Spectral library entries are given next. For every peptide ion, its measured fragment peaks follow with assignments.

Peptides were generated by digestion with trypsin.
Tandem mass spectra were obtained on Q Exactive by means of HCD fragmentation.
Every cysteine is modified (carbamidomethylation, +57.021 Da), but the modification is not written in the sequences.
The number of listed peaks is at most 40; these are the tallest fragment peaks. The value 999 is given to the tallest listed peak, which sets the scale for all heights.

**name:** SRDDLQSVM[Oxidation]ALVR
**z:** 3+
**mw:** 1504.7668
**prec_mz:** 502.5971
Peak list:
m/z: 110.071; RelativeIntensity: 24
m/z: 120.081; RelativeIntensity: 45
m/z: 129.066; RelativeIntensity: 25
m/z: 129.102; RelativeIntensity: 27
m/z: 136.075; RelativeIntensity: 33
m/z: 149.045; RelativeIntensity: 114
m/z: 159.113; RelativeIntensity: 32
m/z: 167.055; RelativeIntensity: 407
m/z: 173.128; RelativeIntensity: 77
m/z: 175.119; RelativeIntensity: 92; annotation: y1
m/z: 201.123; RelativeIntensity: 25
m/z: 221.085; RelativeIntensity: 25
m/z: 239.094; RelativeIntensity: 143
m/z: 271.176; RelativeIntensity: 26
m/z: 274.187; RelativeIntensity: 36; annotation: y2
m/z: 280.144; RelativeIntensity: 54
m/z: 281.050; RelativeIntensity: 88
m/z: 299.061; RelativeIntensity: 999
m/z: 344.975; RelativeIntensity: 210
m/z: 359.027; RelativeIntensity: 194
m/z: 387.271; RelativeIntensity: 38; annotation: y3
m/z: 392.681; RelativeIntensity: 27; annotation: b7-H2O++
m/z: 415.036; RelativeIntensity: 330
m/z: 458.307; RelativeIntensity: 124; annotation: y4
m/z: 474.193; RelativeIntensity: 186; annotation: b4
m/z: 514.322; RelativeIntensity: 28
m/z: 541.344; RelativeIntensity: 217; annotation: y5-CH4SO
m/z: 587.276; RelativeIntensity: 104; annotation: b5
m/z: 604.302; RelativeIntensity: 47
m/z: 605.342; RelativeIntensity: 137; annotation: y5
m/z: 640.416; RelativeIntensity: 49; annotation: y6-CH4SO
m/z: 704.409; RelativeIntensity: 22; annotation: y6
m/z: 715.335; RelativeIntensity: 61; annotation: b6
m/z: 727.446; RelativeIntensity: 87; annotation: y7-CH4SO
m/z: 774.375; RelativeIntensity: 35; annotation: a7
m/z: 784.357; RelativeIntensity: 93; annotation: b7-H2O
m/z: 785.351; RelativeIntensity: 34
m/z: 791.437; RelativeIntensity: 35; annotation: y7
m/z: 802.366; RelativeIntensity: 62; annotation: b7
m/z: 873.435; RelativeIntensity: 25
Match confidence: very strong, 99%

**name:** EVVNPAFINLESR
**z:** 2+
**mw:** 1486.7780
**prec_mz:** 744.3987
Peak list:
m/z: 110.071; RelativeIntensity: 65
m/z: 120.081; RelativeIntensity: 118; annotation: Imm-F
m/z: 129.103; RelativeIntensity: 63
m/z: 136.076; RelativeIntensity: 58
m/z: 141.102; RelativeIntensity: 75; annotation: int PA-CO
m/z: 147.113; RelativeIntensity: 41
m/z: 159.091; RelativeIntensity: 91
m/z: 169.097; RelativeIntensity: 172; annotation: int PA
m/z: 175.119; RelativeIntensity: 117; annotation: y1
m/z: 183.113; RelativeIntensity: 132
m/z: 186.124; RelativeIntensity: 54; annotation: int VN-CO
m/z: 197.091; RelativeIntensity: 40
m/z: 201.123; RelativeIntensity: 528; annotation: a2
m/z: 211.107; RelativeIntensity: 102; annotation: b2-H2O
m/z: 212.103; RelativeIntensity: 81; annotation: int NP
m/z: 214.118; RelativeIntensity: 212; annotation: int VN
m/z: 221.128; RelativeIntensity: 112
m/z: 229.118; RelativeIntensity: 520; annotation: b2
m/z: 249.123; RelativeIntensity: 67
m/z: 262.151; RelativeIntensity: 177; annotation: y2
m/z: 282.181; RelativeIntensity: 52
m/z: 283.141; RelativeIntensity: 64; annotation: int NPA
m/z: 310.177; RelativeIntensity: 118; annotation: b3-H2O
m/z: 316.166; RelativeIntensity: 71; annotation: int PAF
m/z: 328.185; RelativeIntensity: 133; annotation: b3
m/z: 379.198; RelativeIntensity: 63
m/z: 391.192; RelativeIntensity: 50; annotation: y3
m/z: 504.277; RelativeIntensity: 57; annotation: y4
m/z: 523.784; RelativeIntensity: 161; annotation: y9++
m/z: 618.318; RelativeIntensity: 226; annotation: y5
m/z: 650.359; RelativeIntensity: 59
m/z: 731.405; RelativeIntensity: 275; annotation: y6
m/z: 763.448; RelativeIntensity: 39
m/z: 878.471; RelativeIntensity: 396; annotation: y7
m/z: 949.511; RelativeIntensity: 198; annotation: y8
m/z: 993.499; RelativeIntensity: 40
m/z: 1029.534; RelativeIntensity: 53; annotation: y9-NH3
m/z: 1046.561; RelativeIntensity: 999; annotation: y9
m/z: 1160.603; RelativeIntensity: 300; annotation: y10
m/z: 1259.661; RelativeIntensity: 83; annotation: y11
Match confidence: very strong, 99%

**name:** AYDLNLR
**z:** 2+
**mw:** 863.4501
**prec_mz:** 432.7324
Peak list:
m/z: 110.071; RelativeIntensity: 60
m/z: 120.081; RelativeIntensity: 87
m/z: 129.102; RelativeIntensity: 78
m/z: 136.075; RelativeIntensity: 999; annotation: Imm-Y
m/z: 139.123; RelativeIntensity: 49
m/z: 143.118; RelativeIntensity: 119
m/z: 158.092; RelativeIntensity: 49; annotation: y1-NH3
m/z: 167.055; RelativeIntensity: 55
m/z: 167.118; RelativeIntensity: 57
m/z: 168.056; RelativeIntensity: 47
m/z: 169.052; RelativeIntensity: 53
m/z: 171.112; RelativeIntensity: 83
m/z: 173.128; RelativeIntensity: 84
m/z: 175.119; RelativeIntensity: 216; annotation: y1
m/z: 201.123; RelativeIntensity: 62
m/z: 207.112; RelativeIntensity: 578; annotation: a2
m/z: 208.953; RelativeIntensity: 54
m/z: 210.950; RelativeIntensity: 60
m/z: 235.107; RelativeIntensity: 69; annotation: b2
m/z: 255.145; RelativeIntensity: 64
m/z: 279.097; RelativeIntensity: 56; annotation: int YD
m/z: 343.160; RelativeIntensity: 52; annotation: int DLN
m/z: 344.975; RelativeIntensity: 101
m/z: 345.975; RelativeIntensity: 133
m/z: 346.973; RelativeIntensity: 86
m/z: 360.029; RelativeIntensity: 86
m/z: 361.026; RelativeIntensity: 203
m/z: 362.026; RelativeIntensity: 387
m/z: 363.023; RelativeIntensity: 127
m/z: 402.245; RelativeIntensity: 81; annotation: y3
m/z: 415.035; RelativeIntensity: 113
m/z: 454.275; RelativeIntensity: 76
m/z: 455.279; RelativeIntensity: 106
m/z: 515.329; RelativeIntensity: 267; annotation: y4
m/z: 554.346; RelativeIntensity: 60
m/z: 630.356; RelativeIntensity: 661; annotation: y5
m/z: 655.394; RelativeIntensity: 157
m/z: 672.404; RelativeIntensity: 81
m/z: 726.432; RelativeIntensity: 77
m/z: 793.419; RelativeIntensity: 62; annotation: y6
Match confidence: strong, 95%

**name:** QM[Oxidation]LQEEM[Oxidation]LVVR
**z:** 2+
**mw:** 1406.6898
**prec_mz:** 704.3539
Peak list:
m/z: 110.071; RelativeIntensity: 234
m/z: 120.080; RelativeIntensity: 176
m/z: 136.039; RelativeIntensity: 176
m/z: 136.075; RelativeIntensity: 196
m/z: 154.050; RelativeIntensity: 548
m/z: 171.077; RelativeIntensity: 262
m/z: 175.119; RelativeIntensity: 614; annotation: y1
m/z: 195.076; RelativeIntensity: 326
m/z: 200.037; RelativeIntensity: 149
m/z: 218.047; RelativeIntensity: 199
m/z: 235.074; RelativeIntensity: 521
m/z: 244.091; RelativeIntensity: 165
m/z: 259.074; RelativeIntensity: 464; annotation: b2-NH3
m/z: 274.186; RelativeIntensity: 148; annotation: y2
m/z: 276.100; RelativeIntensity: 241; annotation: b2
m/z: 285.154; RelativeIntensity: 181
m/z: 373.255; RelativeIntensity: 150; annotation: y3
m/z: 414.159; RelativeIntensity: 187
m/z: 472.286; RelativeIntensity: 160
m/z: 478.158; RelativeIntensity: 153
m/z: 488.318; RelativeIntensity: 312
m/z: 631.351; RelativeIntensity: 391
m/z: 658.347; RelativeIntensity: 224
m/z: 663.347; RelativeIntensity: 449
m/z: 695.343; RelativeIntensity: 236; annotation: p-H2O++
m/z: 698.409; RelativeIntensity: 155
m/z: 722.344; RelativeIntensity: 210
m/z: 827.453; RelativeIntensity: 260; annotation: y7-CH4SO
m/z: 839.438; RelativeIntensity: 439
m/z: 868.487; RelativeIntensity: 999
m/z: 891.452; RelativeIntensity: 278; annotation: y7
m/z: 932.485; RelativeIntensity: 820
m/z: 955.508; RelativeIntensity: 158
m/z: 983.510; RelativeIntensity: 240
m/z: 1019.509; RelativeIntensity: 184; annotation: y8
m/z: 1047.498; RelativeIntensity: 202
m/z: 1068.602; RelativeIntensity: 280; annotation: y9-CH4SO
m/z: 1069.586; RelativeIntensity: 167
m/z: 1094.547; RelativeIntensity: 150
m/z: 1132.580; RelativeIntensity: 161
Match confidence: very strong, 99%

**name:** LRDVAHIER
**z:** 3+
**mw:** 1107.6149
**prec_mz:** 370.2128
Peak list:
m/z: 110.071; RelativeIntensity: 293; annotation: Imm-H
m/z: 111.044; RelativeIntensity: 41
m/z: 120.081; RelativeIntensity: 73
m/z: 129.055; RelativeIntensity: 81
m/z: 129.102; RelativeIntensity: 108
m/z: 130.086; RelativeIntensity: 55
m/z: 136.075; RelativeIntensity: 53
m/z: 141.065; RelativeIntensity: 61
m/z: 147.065; RelativeIntensity: 56
m/z: 147.113; RelativeIntensity: 76
m/z: 154.097; RelativeIntensity: 76
m/z: 155.082; RelativeIntensity: 47
m/z: 159.076; RelativeIntensity: 51
m/z: 167.055; RelativeIntensity: 50
m/z: 169.133; RelativeIntensity: 55
m/z: 172.108; RelativeIntensity: 45
m/z: 175.119; RelativeIntensity: 225; annotation: y1
m/z: 182.092; RelativeIntensity: 48
m/z: 195.088; RelativeIntensity: 64
m/z: 258.144; RelativeIntensity: 83
m/z: 268.978; RelativeIntensity: 138
m/z: 271.175; RelativeIntensity: 64
m/z: 277.656; RelativeIntensity: 66; annotation: y4++
m/z: 285.009; RelativeIntensity: 999
m/z: 299.061; RelativeIntensity: 87
m/z: 303.020; RelativeIntensity: 158
m/z: 304.162; RelativeIntensity: 55; annotation: y2
m/z: 338.928; RelativeIntensity: 92
m/z: 345.224; RelativeIntensity: 84
m/z: 355.069; RelativeIntensity: 968
m/z: 356.939; RelativeIntensity: 84
m/z: 373.080; RelativeIntensity: 76
m/z: 385.219; RelativeIntensity: 68; annotation: b3
m/z: 417.245; RelativeIntensity: 135; annotation: y3
m/z: 444.290; RelativeIntensity: 49
m/z: 484.286; RelativeIntensity: 44; annotation: b4
m/z: 527.331; RelativeIntensity: 64; annotation: a5
m/z: 541.344; RelativeIntensity: 187
m/z: 554.303; RelativeIntensity: 48; annotation: y4
m/z: 555.323; RelativeIntensity: 129; annotation: b5
Match confidence: very strong, 99%

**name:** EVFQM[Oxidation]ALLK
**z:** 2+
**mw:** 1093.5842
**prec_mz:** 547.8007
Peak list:
m/z: 110.071; RelativeIntensity: 179
m/z: 120.081; RelativeIntensity: 999; annotation: Imm-F
m/z: 129.102; RelativeIntensity: 164; annotation: y1-H2O
m/z: 130.086; RelativeIntensity: 170; annotation: y1-NH3
m/z: 147.113; RelativeIntensity: 294; annotation: y1
m/z: 165.102; RelativeIntensity: 67
m/z: 169.133; RelativeIntensity: 69
m/z: 175.118; RelativeIntensity: 90
m/z: 183.113; RelativeIntensity: 161
m/z: 197.128; RelativeIntensity: 49
m/z: 201.123; RelativeIntensity: 292; annotation: a2
m/z: 219.149; RelativeIntensity: 377; annotation: int VF-CO
m/z: 225.098; RelativeIntensity: 87
m/z: 229.118; RelativeIntensity: 47; annotation: b2
m/z: 239.113; RelativeIntensity: 94
m/z: 246.180; RelativeIntensity: 129
m/z: 247.144; RelativeIntensity: 85; annotation: int VF
m/z: 260.197; RelativeIntensity: 64; annotation: y2
m/z: 271.176; RelativeIntensity: 60
m/z: 276.133; RelativeIntensity: 99; annotation: int FQ
m/z: 298.140; RelativeIntensity: 60
m/z: 316.150; RelativeIntensity: 102
m/z: 317.217; RelativeIntensity: 152
m/z: 326.143; RelativeIntensity: 59
m/z: 387.185; RelativeIntensity: 110
m/z: 425.238; RelativeIntensity: 46
m/z: 437.177; RelativeIntensity: 48
m/z: 486.251; RelativeIntensity: 61
m/z: 517.336; RelativeIntensity: 102
m/z: 591.353; RelativeIntensity: 73; annotation: y5
m/z: 601.272; RelativeIntensity: 52
m/z: 632.362; RelativeIntensity: 131
m/z: 700.338; RelativeIntensity: 63
m/z: 702.382; RelativeIntensity: 52; annotation: y6-NH3
m/z: 719.412; RelativeIntensity: 47; annotation: y6
m/z: 745.446; RelativeIntensity: 125
m/z: 802.479; RelativeIntensity: 78; annotation: y7-CH4SO
m/z: 866.483; RelativeIntensity: 50; annotation: y7
m/z: 941.570; RelativeIntensity: 123
m/z: 1028.591; RelativeIntensity: 76
Match confidence: very strong, 99%